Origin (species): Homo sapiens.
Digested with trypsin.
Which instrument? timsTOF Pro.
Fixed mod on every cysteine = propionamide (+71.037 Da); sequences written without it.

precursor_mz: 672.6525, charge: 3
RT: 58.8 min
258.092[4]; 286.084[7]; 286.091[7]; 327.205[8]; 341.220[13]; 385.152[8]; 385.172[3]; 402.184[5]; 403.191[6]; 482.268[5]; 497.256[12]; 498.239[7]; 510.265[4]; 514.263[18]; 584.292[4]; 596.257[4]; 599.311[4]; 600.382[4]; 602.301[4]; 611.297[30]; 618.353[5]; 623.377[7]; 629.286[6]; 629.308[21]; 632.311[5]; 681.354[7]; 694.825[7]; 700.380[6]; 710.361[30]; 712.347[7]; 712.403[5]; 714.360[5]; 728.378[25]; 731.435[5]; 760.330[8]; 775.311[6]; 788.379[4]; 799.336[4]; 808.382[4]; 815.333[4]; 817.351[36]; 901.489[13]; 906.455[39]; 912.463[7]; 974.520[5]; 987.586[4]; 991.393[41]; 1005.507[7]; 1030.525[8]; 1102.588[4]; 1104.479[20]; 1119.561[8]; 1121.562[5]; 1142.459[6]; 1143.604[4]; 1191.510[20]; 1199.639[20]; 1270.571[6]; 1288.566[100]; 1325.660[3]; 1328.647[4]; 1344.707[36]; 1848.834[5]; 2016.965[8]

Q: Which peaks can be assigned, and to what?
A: {"514.263": "y4", "629.286": "y5 +D", "760.330": "y6 +M", "817.351": "y7 +G", "991.393": "y8 +C", "1104.479": "y9 +L", "1191.510": "y10 +S", "596.257": "y10²⁺", "1288.566": "y11 +P", "402.184": "b3 +QCV", "629.308": "b5 +IN", "728.378": "b6 +V", "912.463": "b8 +PS", "799.336": "y7-H2O", "1270.571": "y11-H2O", "286.084": "b2-NH3", "385.152": "b3-NH3", "497.256": "b4-H2O", "498.239": "b4-NH3", "611.297": "b5-H2O", "710.361": "b6-H2O", "700.380": "a6", "327.205": "internal VIN"}

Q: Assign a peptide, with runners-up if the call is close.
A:
- QCVINVPSLCGMDHTEK [almost certain, 99%]

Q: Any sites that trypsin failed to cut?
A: Missed sites: 0.

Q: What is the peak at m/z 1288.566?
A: m/z: 1288.566 | Ion: y11 | Description: the last 11 residues (PSLCGMDHTEK), charge 1+

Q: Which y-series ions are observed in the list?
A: y4, y5, y6, y7, y8, y9, y10 and y11.